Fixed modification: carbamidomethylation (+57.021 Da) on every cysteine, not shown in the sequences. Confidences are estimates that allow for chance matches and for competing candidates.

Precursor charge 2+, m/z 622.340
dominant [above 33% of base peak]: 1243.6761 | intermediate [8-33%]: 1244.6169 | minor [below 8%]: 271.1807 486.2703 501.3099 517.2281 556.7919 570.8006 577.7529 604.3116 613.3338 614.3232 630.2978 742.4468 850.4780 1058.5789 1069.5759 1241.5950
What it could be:
  RTDEQIAAALR, high
Mods: none | Elemental formula: C51H90N18O18 | Monoisotopic mass: 1242.6680 Da | Matched intensity: 77%
Ions assigned:
- 271.1807: y2-NH3
- 501.3099: y5
- 613.3338: precursor-H2O²⁺
- 742.4468: y7
- 1069.5759: b10
- 1243.6761: precursor

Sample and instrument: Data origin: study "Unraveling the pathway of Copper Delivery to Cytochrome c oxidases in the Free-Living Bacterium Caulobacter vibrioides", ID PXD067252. Source organism: Caulobacter vibrioides NA1000. The protease here was trypsin. Spectra from timsTOF Pro.